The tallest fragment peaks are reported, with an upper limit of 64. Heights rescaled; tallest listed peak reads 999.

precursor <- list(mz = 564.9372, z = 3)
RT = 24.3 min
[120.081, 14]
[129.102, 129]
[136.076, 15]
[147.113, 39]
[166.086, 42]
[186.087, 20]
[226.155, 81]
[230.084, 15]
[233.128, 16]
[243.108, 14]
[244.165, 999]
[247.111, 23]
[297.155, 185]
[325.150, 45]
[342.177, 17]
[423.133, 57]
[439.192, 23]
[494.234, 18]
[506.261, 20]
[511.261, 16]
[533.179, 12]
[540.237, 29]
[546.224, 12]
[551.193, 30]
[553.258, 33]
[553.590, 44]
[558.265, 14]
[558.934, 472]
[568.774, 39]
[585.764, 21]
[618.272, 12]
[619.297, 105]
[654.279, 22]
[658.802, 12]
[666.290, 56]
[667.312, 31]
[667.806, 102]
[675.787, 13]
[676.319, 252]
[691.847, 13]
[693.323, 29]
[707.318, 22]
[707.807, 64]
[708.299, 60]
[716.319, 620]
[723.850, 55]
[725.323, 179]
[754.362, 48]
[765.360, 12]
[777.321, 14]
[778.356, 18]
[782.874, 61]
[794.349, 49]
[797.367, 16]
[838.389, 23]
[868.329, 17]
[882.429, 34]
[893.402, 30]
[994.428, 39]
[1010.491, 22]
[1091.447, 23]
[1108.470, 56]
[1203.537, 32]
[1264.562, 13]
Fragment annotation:
147.113  y(1) +K
244.165  y(2) +P
506.261  y(4) +FD
666.290  y(5) +C[Carbamidomethyl]
794.349  y(6) +Q
511.261  y(8)++ +KV
568.774  y(9)++ +D
619.297  y(10)++ +T
676.319  y(11)++ +N
754.362  y(13)++ +GV
782.874  y(14)++ +G
186.087  b(2) +QG
243.108  b(3) +G
342.177  b(4) +V
667.806  b(12)++
725.323  b(13)++ +D
129.102  y(1)-H2O
226.155  y(2)-H2O
777.321  y(6)-NH3
667.312  y(11)-H2O++
325.150  b(4)-NH3
439.192  b(5)-NH3
540.237  b(6)-NH3
654.279  b(7)-H2O
882.429  b(9)-NH3
1010.491  b(10)-NH3
585.764  b(11)-NH3++
658.802  b(12)-H2O++
716.319  b(13)-H2O++
558.934  p-H2O+++
423.133  int. C[Carbamidomethyl]FD
551.193  int. QC[Carbamidomethyl]FD
120.081  immonium F
Potential peptides:
  QGGVNTDKVQC[Carbamidomethyl]FDPK	99%
Elemental formula: C71H113N21O25S
Precursor error: -2.3 ppm
Explained intensity: 79%
Bonds covered: 13 of 14
Precursor neutral mass: 1691.790 Da
Residues whose order the peaks leave open: K8-V9

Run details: Sample conditions: run type: standard. Fragmentation by HCD. The sample consists of synthetic peptides.